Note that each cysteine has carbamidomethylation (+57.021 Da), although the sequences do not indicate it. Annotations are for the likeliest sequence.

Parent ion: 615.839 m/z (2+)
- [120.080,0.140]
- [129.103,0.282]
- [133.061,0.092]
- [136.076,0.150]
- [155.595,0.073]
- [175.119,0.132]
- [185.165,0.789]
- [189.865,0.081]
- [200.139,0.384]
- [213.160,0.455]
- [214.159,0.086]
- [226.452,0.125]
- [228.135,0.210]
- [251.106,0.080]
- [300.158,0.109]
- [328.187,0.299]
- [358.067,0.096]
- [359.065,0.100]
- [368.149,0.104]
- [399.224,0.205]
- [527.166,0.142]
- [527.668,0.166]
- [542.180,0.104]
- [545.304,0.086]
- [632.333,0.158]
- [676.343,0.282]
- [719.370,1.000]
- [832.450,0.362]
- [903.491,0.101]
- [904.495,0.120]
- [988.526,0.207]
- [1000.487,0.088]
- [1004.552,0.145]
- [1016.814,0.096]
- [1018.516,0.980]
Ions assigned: y1 = 175.119 | y5 = 545.304 | y6 = 632.333 | y7 = 719.370 | y8 = 832.450 | y9 = 903.491 | y10 = 1018.516 | b2 = 213.160 | b3 = 328.187 | b4 = 399.224 | a2 = 185.165 | DAI internal = 300.158
Call: LVDAISSAIGER (0.99)
Modified residues: none
Theoretical neutral mass: 1229.6616 Da
Share of listed intensity explained: 58%
Observed mass: 1229.663 Da
Order not fixed by the main ion series: L1-V2, A8-E11

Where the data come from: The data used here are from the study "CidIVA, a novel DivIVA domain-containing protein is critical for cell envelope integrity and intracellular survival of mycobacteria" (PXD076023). Digested with trypsin. MS instrument: orbitrap | fragmentation: HCD.